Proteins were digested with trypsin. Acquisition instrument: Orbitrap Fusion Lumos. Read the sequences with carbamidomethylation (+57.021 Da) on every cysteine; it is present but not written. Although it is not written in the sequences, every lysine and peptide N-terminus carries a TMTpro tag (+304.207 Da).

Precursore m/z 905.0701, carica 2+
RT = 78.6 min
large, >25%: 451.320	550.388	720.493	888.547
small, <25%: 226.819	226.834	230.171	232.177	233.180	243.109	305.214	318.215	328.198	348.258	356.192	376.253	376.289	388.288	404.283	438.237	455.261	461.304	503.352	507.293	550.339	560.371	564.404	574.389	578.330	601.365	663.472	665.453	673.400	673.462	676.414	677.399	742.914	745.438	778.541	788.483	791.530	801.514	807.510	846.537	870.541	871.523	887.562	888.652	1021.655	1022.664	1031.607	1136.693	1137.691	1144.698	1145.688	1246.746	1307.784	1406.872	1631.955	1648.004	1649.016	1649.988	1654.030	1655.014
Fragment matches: 451.320 y1+ +K | 564.404 y2+ +I | 665.453 y3+ +T | 778.541 y4+ +L | 1021.655 y7+ +GSV | 1136.693 y8+ +N[+0.9840] | 404.283 b1+ +V | 503.352 b2+ +V | 574.389 b3+ +A | 673.462 b4+ +V | 788.483 b5+ +N[+0.9840] | 1031.607 b8+ +GSV | 1144.698 b9+ +L | 376.289 a1+ | 305.214 whole tag | 1022.664 y7+ M+1 | 1137.691 y8+ M+1
Assignment: VVAVN[+0.9840]GSVLTIK
Conf.: 99%
Modifications: deamidation on N5 | Theoretical neutral mass: 1808.1268 Da | Matched intensity: 36% | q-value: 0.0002 | Protein: Putative formyltransferase (Bd1681, Q6MMF2) | Protein positions: 261-272 | Observed mass: 1808.126 Da